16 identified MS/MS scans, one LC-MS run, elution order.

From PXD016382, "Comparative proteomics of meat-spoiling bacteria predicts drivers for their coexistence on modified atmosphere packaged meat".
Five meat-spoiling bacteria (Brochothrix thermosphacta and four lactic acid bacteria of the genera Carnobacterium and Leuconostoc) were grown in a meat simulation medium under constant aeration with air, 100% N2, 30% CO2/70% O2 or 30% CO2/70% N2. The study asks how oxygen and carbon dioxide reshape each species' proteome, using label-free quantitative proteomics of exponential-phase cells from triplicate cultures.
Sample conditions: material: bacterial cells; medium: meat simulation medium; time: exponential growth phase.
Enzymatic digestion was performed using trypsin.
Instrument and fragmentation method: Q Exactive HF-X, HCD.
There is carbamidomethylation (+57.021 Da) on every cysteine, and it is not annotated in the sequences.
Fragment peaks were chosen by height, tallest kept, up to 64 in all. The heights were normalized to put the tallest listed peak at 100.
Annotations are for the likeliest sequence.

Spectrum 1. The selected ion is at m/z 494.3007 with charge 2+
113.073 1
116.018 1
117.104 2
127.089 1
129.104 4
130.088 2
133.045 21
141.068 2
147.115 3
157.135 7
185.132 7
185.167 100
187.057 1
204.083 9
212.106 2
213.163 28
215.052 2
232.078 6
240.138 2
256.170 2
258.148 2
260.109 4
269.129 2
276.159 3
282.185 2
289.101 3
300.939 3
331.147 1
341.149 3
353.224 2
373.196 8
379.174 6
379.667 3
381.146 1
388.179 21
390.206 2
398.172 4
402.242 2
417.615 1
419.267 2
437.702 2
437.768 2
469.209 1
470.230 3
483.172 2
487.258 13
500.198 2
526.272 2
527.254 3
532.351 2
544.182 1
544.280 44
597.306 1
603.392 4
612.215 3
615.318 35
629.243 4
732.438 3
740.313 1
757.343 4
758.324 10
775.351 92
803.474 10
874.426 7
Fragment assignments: 147.115 is y1 | 419.267 is y4 | 532.351 is y5 | 603.392 is y6 | 732.438 is y7 | 803.474 is y8 | 402.242 is y8++ | 185.132 is b2 | 256.170 is b3 | 129.104 is y1-H2O | 130.088 is y1-NH3 | 157.135 is a2
Ranking:
  IAAEAISGKK | probable, 90%
Apparently also in the isolation window: LVCAGPNEK, 2+, precursor 494.26. Ions: 213.163 is b2 | 276.159 is y2 | 373.196 is b3 | 390.206 is y3 | 487.258 is y4 | 544.280 is y5 | 615.318 is y6 | 775.351 is y7 | 874.426 is y8

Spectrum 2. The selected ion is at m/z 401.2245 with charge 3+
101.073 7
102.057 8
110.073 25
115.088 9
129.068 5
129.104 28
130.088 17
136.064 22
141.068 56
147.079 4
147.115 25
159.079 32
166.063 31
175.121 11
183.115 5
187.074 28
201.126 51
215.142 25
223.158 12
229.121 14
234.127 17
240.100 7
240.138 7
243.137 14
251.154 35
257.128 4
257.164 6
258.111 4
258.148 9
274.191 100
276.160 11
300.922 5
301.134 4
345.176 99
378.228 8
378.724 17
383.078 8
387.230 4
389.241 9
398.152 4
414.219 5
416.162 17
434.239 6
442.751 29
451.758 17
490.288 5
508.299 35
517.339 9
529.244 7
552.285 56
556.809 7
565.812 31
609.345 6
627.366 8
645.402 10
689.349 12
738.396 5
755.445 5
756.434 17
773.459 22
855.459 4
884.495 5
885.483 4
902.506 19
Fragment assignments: 147.115 is y1 | 276.160 is y2 | 389.241 is y3 | 517.339 is y4 | 645.402 is y5 | 773.459 is y6 | 387.230 is y6++ | 902.506 is y7 | 451.758 is y7++ | 508.299 is y8++ | 565.812 is y9++ | 187.074 is b2 | 129.104 is y1-H2O | 130.088 is y1-NH3 | 258.148 is y2-H2O | 755.445 is y6-H2O | 756.434 is y6-NH3 | 378.228 is y6-H2O++ | 378.724 is y6-NH3++ | 884.495 is y7-H2O | 885.483 is y7-NH3 | 442.751 is y7-H2O++ | 556.809 is y9-H2O++ | 159.079 is a2 | 101.073 is imm. Q | 102.057 is imm. E
Ranking:
  ADLEQQKLEK | confident, 99%

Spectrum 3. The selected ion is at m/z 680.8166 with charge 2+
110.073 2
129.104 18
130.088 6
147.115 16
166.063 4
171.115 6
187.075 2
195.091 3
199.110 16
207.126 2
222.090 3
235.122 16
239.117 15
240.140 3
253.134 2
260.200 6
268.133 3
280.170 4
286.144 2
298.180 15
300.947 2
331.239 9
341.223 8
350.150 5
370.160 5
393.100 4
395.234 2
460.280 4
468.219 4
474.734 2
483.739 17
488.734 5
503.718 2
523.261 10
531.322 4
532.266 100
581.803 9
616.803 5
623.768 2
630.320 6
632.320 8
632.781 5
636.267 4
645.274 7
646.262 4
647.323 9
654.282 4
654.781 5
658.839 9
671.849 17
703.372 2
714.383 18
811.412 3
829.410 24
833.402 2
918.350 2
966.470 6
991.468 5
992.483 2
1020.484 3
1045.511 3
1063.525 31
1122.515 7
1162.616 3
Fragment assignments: 147.115 is y1 | 647.323 is y6 | 833.402 is y7 | 991.468 is y9 | 1122.515 is y10 | 239.117 is b2 | 370.160 is b3 | 129.104 is y1-H2O | 130.088 is y1-NH3 | 110.073 is imm. H
Ranking:
  THMSAWNTGNNK | probable, 90%

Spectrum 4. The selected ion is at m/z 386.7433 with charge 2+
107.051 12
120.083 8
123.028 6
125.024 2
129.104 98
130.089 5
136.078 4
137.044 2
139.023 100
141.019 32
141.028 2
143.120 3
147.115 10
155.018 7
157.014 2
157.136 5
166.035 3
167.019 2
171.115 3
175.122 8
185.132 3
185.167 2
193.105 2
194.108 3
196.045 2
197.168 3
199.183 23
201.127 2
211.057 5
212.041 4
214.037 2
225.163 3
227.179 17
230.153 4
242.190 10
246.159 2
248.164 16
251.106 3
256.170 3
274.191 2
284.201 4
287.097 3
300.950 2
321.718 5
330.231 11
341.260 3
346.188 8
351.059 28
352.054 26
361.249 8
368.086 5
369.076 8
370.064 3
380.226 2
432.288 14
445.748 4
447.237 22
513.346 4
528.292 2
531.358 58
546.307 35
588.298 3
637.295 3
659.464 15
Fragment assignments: 175.122 is y1 | 346.188 is y4 | 447.237 is y5 | 546.307 is y6 | 227.179 is b2 | 528.292 is y6-H2O | 199.183 is a2
Ranking:
  LLVTGGGR | probable, 95%
Apparently also in the isolation window: LKVALTK, 2+, precursor 386.77. Ions: 147.115 is y1 | 242.190 is b2 | 248.164 is y2 | 341.260 is b3 | 361.249 is y3 | 432.288 is y4 | 531.358 is y5

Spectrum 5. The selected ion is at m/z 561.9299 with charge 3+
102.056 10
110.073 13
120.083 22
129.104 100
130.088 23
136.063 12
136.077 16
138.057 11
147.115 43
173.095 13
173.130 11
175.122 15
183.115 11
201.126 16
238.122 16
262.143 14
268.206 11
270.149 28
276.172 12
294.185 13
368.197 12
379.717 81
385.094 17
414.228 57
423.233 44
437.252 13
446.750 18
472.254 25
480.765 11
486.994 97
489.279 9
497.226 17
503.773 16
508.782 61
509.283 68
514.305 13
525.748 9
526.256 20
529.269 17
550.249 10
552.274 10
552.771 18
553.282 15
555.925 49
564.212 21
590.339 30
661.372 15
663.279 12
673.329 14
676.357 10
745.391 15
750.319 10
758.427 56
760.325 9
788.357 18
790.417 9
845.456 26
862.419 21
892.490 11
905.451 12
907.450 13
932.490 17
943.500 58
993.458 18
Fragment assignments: 147.115 is y1 | 262.143 is y2 | 526.256 is y4 | 673.329 is y5 | 788.357 is y6 | 129.104 is y1-H2O | 130.088 is y1-NH3 | 564.212 is b5-H2O | 663.279 is b6-H2O | 750.319 is b7-H2O | 497.226 is b9-H2O++ | 760.325 is b13-H2O++ | 102.056 is a1 | 173.095 is a2 | 555.925 is precursor-H2O+++ | 110.073 is imm. H | 120.083 is imm. F | 136.077 is imm. Y
Ranking:
  EAEHDVSKDFTYDK | probable, 90%

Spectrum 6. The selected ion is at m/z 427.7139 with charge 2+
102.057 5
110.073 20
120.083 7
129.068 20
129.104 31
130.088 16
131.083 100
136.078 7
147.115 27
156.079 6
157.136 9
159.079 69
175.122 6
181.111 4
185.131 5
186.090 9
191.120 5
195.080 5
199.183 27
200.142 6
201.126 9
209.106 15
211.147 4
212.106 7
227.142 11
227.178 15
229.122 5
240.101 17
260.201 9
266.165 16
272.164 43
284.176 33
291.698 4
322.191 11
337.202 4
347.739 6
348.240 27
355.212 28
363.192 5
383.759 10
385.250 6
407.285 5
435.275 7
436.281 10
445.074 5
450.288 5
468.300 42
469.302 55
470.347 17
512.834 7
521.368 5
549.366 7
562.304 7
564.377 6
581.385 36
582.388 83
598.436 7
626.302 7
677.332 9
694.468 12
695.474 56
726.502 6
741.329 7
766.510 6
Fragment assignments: 147.115 is y1 | 626.302 is y6 | 741.329 is y7 | 229.122 is b2 | 130.088 is y1-NH3 | 201.126 is a2 | 120.083 is imm. F
Ranking:
  IDGFGAM[Oxidation]K | probable, 90%

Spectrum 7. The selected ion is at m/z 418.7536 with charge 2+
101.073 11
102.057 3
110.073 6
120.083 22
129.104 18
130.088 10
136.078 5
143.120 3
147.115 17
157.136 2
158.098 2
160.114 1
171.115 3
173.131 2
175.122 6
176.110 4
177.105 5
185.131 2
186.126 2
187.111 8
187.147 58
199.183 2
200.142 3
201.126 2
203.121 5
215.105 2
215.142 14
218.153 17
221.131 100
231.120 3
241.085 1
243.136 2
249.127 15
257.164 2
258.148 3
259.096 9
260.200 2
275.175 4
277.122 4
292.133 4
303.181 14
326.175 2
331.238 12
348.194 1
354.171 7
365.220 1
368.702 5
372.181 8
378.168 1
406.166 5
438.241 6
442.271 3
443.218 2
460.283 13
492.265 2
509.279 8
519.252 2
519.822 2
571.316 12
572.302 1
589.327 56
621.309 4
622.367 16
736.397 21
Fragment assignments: 147.115 is y1 | 275.175 is y2 | 438.241 is y3 | 509.279 is y4 | 622.367 is y5 | 215.142 is b2 | 129.104 is y1-H2O | 130.088 is y1-NH3 | 257.164 is y2-H2O | 258.148 is y2-NH3 | 187.147 is a2 | 348.194 is LAY internal | 101.073 is imm. Q | 136.078 is imm. Y
Ranking:
  TLLAYQK | confident, 99%
Apparently also in the isolation window: TFEELAK, 2+, precursor 419.23. Ions: 218.153 is y2 | 249.127 is b2 | 331.238 is y3 | 378.168 is b3 | 460.283 is y4 | 589.327 is y5 | 736.397 is y6

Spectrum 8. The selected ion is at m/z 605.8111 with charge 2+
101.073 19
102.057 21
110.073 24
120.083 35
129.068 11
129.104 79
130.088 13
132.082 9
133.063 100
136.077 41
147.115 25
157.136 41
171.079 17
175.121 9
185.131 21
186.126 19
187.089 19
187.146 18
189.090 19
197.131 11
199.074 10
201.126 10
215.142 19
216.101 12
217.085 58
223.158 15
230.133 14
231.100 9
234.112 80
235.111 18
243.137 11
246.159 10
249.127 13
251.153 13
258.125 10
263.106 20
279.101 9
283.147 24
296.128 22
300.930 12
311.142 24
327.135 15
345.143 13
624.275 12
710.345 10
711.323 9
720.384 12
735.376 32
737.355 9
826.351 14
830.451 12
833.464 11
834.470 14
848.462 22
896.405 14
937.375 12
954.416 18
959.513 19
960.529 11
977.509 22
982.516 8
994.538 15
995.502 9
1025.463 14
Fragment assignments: 133.063 is y1 | 234.112 is y2 | 994.538 is y9 | 217.085 is b2 | 735.376 is b7 | 848.462 is b8 | 977.509 is b9 | 216.101 is y2-H2O | 345.143 is y3-H2O | 199.074 is b2-H2O | 830.451 is b8-H2O | 189.090 is a2 | 102.057 is imm. E | 136.077 is imm. Y
Ranking:
  TDGKYGLIETN | confident, 99%

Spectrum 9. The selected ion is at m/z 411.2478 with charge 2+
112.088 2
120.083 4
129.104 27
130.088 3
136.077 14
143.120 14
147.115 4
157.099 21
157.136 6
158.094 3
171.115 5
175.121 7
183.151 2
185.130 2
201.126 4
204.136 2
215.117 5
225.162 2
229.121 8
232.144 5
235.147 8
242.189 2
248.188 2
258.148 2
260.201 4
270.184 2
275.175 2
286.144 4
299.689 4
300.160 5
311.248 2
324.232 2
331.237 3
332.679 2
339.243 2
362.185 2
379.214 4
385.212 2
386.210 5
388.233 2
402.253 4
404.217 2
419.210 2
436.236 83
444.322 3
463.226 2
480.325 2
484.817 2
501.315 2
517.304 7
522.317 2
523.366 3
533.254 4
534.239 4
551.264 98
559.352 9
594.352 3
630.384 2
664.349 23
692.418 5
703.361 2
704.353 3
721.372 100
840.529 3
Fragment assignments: 147.115 is y1 | 260.201 is y2 | 331.237 is y3 | 444.322 is y4 | 559.352 is y5 | 129.104 is y1-H2O | 130.088 is y1-NH3 | 242.189 is y2-H2O | 235.147 is a2 | 136.077 is imm. Y
Ranking:
  VYDIALK | probable, 90%

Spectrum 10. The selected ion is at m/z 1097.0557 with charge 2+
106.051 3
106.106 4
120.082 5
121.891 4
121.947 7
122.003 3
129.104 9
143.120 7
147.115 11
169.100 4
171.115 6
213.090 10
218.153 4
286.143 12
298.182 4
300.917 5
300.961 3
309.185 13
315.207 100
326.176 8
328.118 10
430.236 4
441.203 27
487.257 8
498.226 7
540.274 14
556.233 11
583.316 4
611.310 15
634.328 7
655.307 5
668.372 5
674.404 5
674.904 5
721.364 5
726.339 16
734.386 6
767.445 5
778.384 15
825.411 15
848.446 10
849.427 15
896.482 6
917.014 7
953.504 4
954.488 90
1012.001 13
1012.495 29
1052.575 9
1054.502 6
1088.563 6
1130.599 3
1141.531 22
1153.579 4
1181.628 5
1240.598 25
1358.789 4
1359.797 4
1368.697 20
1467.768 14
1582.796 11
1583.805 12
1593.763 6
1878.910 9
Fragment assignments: 147.115 is y1 | 218.153 is y2 | 315.207 is y3 | 430.236 is y4 | 487.257 is y5 | 634.328 is y6 | 721.364 is y7 | 778.384 is y8 | 849.427 is y9 | 1012.495 is y10 | 1141.531 is y11 | 1240.598 is y12 | 1368.697 is y13 | 1467.768 is y14 | 734.386 is y14++ | 1582.796 is y15 | 848.446 is y16++ | 954.488 is y18++ | 1012.001 is y19++ | 171.115 is b2 | 286.143 is b3 | 498.226 is b5 | 611.310 is b6 | 726.339 is b7 | 825.411 is b8 | 953.504 is b9 | 1052.575 is b10 | 1181.628 is b11 | 1878.910 is b18 | 129.104 is y1-H2O | 298.182 is y3-NH3 | 143.120 is a2 | 583.316 is a6 | 169.100 is PA internal | 213.090 is DP internal | 326.176 is PDI internal | 328.118 is DPD internal | 441.203 is DPDI internal | 540.274 is PDIDV internal | 668.372 is PDIDVK internal | 120.082 is imm. F | 1583.805 is y15 isotope
Ranking:
  AVDPDIDVKVEYAGSFGDPAK | confident, 99%

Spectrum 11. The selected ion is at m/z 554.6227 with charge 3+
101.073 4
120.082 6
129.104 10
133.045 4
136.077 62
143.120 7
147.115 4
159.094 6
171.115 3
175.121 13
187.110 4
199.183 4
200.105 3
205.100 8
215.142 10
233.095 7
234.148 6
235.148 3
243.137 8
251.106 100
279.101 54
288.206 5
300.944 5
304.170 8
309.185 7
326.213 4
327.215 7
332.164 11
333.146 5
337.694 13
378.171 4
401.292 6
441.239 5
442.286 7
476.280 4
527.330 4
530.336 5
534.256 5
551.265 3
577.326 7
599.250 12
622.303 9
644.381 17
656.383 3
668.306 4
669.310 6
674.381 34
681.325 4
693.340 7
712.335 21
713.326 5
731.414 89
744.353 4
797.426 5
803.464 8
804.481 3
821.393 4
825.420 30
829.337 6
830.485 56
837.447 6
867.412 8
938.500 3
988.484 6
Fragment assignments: 147.115 is y1 | 234.148 is y2 | 476.280 is y4 | 577.326 is y5 | 674.381 is y6 | 337.694 is y6++ | 837.447 is y7 | 599.250 is b5 | 712.335 is b6 | 825.420 is b7 | 988.484 is b8 | 129.104 is y1-H2O | 797.426 is a7 | 441.239 is PTLE internal | 136.077 is imm. Y
Ranking:
  DDRPDLLYPTLESK | probable, 90%
Apparently also in the isolation window: GKLDIIAQQAANFDR, 3+, precursor 553.97. Ions: 175.121 is y1 | 527.330 is b5 | 551.265 is y4 | 622.303 is y5 | 693.340 is y6

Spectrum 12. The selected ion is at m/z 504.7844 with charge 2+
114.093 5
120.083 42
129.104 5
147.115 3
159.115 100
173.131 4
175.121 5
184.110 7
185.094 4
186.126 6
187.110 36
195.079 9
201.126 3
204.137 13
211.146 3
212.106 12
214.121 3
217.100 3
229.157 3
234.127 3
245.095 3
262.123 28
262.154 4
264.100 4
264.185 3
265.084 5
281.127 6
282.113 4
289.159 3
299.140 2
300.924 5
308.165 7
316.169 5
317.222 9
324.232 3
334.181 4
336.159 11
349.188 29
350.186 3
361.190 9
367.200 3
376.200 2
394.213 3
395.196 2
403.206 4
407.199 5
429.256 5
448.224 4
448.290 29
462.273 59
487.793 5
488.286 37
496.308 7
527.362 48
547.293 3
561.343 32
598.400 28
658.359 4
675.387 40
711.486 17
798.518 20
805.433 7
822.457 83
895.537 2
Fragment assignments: 175.121 is y1 | 262.154 is y2 | 349.188 is y3 | 462.273 is y4 | 561.343 is y5 | 675.387 is y6 | 822.457 is y7 | 187.110 is b2 | 334.181 is b3 | 448.224 is b4 | 547.293 is b5 | 658.359 is y6-NH3 | 805.433 is y7-NH3 | 316.169 is b3-H2O | 159.115 is a2 | 173.131 is LS-CO internal | 186.126 is NV-CO internal | 201.126 is LS internal | 214.121 is NV internal | 234.127 is FN-CO internal | 262.123 is FN internal | 361.190 is VFN internal | 120.083 is imm. F
Ranking:
  SVFNVLSSR | confident, 99%

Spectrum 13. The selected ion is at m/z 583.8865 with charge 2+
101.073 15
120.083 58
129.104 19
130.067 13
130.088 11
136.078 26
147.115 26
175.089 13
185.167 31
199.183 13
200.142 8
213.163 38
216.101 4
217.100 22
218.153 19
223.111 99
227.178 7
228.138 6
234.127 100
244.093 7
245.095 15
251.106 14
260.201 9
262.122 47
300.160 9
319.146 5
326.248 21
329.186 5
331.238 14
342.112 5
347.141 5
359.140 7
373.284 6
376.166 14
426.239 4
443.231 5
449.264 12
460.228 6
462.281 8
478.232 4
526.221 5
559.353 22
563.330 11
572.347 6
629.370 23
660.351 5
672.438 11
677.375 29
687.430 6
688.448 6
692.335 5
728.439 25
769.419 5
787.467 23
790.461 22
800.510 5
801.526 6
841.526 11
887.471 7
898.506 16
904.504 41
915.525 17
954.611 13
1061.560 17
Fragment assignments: 147.115 is y1 | 572.347 is y6 | 629.370 is y7 | 728.439 is y8 | 841.526 is y9 | 954.611 is y10 | 213.163 is b2 | 326.248 is b3 | 129.104 is y1-H2O | 130.088 is y1-NH3 | 185.167 is a2
Ranking:
  IVIIVGPTAVGK | confident, 99%

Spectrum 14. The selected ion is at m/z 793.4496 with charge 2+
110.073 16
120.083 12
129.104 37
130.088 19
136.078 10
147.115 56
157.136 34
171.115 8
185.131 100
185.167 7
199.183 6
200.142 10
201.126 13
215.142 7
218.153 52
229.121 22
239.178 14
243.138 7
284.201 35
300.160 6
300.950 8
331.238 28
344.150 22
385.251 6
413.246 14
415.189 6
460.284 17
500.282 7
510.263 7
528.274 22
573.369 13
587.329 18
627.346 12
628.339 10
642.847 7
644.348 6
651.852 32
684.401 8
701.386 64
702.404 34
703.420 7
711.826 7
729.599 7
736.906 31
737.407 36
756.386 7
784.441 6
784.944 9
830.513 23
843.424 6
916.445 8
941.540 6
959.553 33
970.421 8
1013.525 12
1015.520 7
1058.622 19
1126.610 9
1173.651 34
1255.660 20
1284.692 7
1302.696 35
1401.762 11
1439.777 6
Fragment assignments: 147.115 is y1 | 218.153 is y2 | 331.238 is y3 | 460.284 is y4 | 573.369 is y5 | 830.513 is y7 | 959.553 is y8 | 1058.622 is y9 | 1173.651 is y10 | 587.329 is y10++ | 1302.696 is y11 | 651.852 is y11++ | 1401.762 is y12 | 701.386 is y12++ | 736.906 is y13++ | 185.131 is b2 | 284.201 is b3 | 413.246 is b4 | 528.274 is b5 | 627.346 is b6 | 756.386 is b7 | 1013.525 is b9 | 1126.610 is b10 | 1255.660 is b11 | 628.339 is b11++ | 1439.777 is b13 | 129.104 is y1-H2O | 130.088 is y1-NH3 | 200.142 is y2-H2O | 201.126 is y2-NH3 | 684.401 is y6-H2O | 941.540 is y8-H2O | 1284.692 is y11-H2O | 642.847 is y11-H2O++ | 510.263 is b5-H2O | 157.136 is a2 | 385.251 is a4 | 500.282 is a5 | 784.441 is precursor-H2O++ | 171.115 is AV internal | 215.142 is EI-CO internal | 229.121 is VE internal | 243.138 is EI internal | 300.160 is AVE internal | 344.150 is VED internal | 415.189 is AVED internal | 737.407 is y13++ isotope | 784.944 is precursor-H2O++ isotope
Ranking:
  LAVEDVEKEIELAK | confident, 99%

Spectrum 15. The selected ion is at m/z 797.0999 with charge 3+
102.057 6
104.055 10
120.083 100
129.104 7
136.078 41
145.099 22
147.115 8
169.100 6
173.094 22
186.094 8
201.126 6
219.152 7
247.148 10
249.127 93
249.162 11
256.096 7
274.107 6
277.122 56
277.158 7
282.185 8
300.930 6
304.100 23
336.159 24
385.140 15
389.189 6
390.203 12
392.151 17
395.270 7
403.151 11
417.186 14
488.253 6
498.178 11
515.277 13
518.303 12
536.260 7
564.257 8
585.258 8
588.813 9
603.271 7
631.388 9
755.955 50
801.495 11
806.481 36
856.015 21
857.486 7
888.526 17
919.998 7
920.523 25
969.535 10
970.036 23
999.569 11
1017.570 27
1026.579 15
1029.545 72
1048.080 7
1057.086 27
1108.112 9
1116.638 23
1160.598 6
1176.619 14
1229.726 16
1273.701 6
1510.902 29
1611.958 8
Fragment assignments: 147.115 is y1 | 390.203 is y3 | 518.303 is y4 | 631.388 is y5 | 801.495 is y7 | 888.526 is y8 | 1017.570 is y9 | 1116.638 is y10 | 1229.726 is y11 | 1510.902 is y14 | 755.955 is y14++ | 1611.958 is y15 | 806.481 is y15++ | 856.015 is y16++ | 999.569 is y19++ | 1057.086 is y20++ | 277.122 is b2 | 392.151 is b3 | 129.104 is y1-H2O | 1048.080 is y20-H2O++ | 249.127 is a2 | 169.100 is PA internal | 201.126 is VT internal | 256.096 is DGT-H2O internal | 274.107 is DGT internal | 282.185 is PAL internal | 395.270 is PALL internal | 403.151 is EDGT internal | 102.057 is imm. E | 120.083 is imm. F
Ranking:
  FEDGTEVTPALLVESGIIKNEK | confident, 99%
Apparently also in the isolation window: GDMLFPIDQVASSGR, 2+, precursor 796.90. Ions: 304.100 is b3 | 417.186 is b4 | 564.257 is b5 | 1029.545 is y10 | 1176.619 is y11

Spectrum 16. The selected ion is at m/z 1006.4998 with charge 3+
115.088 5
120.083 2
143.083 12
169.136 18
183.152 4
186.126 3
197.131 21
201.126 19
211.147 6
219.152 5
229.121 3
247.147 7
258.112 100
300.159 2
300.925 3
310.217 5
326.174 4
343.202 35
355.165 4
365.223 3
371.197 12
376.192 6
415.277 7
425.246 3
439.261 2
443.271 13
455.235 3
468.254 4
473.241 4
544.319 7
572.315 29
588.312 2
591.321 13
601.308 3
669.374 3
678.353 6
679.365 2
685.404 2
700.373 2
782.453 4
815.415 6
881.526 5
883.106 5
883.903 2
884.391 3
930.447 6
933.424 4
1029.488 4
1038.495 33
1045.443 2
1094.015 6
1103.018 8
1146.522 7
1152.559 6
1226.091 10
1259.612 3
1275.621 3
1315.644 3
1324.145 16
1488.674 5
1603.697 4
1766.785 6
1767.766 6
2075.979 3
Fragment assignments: 365.223 is y3 | 591.321 is y5 | 678.353 is y6 | 815.415 is y7 | 930.447 is y8 | 1146.522 is y10 | 1259.612 is y11 | 1488.674 is y13 | 1603.697 is y14 | 1766.785 is y15 | 933.424 is y16++ | 2075.979 is y18 | 1038.495 is y18++ | 1103.018 is y19++ | 1152.559 is y20++ | 1226.091 is y21++ | 1275.621 is y22++ | 1324.145 is y23++ | 143.083 is b2 | 258.112 is b3 | 371.197 is b4 | 468.254 is b5 | 201.126 is y2-NH3 | 1029.488 is y18-H2O++ | 1094.015 is y19-H2O++ | 1315.644 is y23-NH3++ | 115.088 is a2 | 343.202 is a4 | 169.136 is PV-CO internal | 183.152 is IP-CO internal | 197.131 is PV internal | 211.147 is IP internal | 219.152 is VF-CO internal | 229.121 is DI internal | 247.147 is VF internal | 300.159 is ADI internal | 310.217 is IPV internal | 326.174 is DIP internal | 376.192 is FVE internal | 425.246 is DIPV internal | 439.261 is VEPI internal | 443.271 is PVFV internal | 572.315 is PVFVE internal | 588.312 is PIVYD internal | 669.374 is PVFVEP internal | 120.083 is imm. F
Ranking:
  AADIPVFVEPIVYDNDITDDHSPEFAK | confident, 99%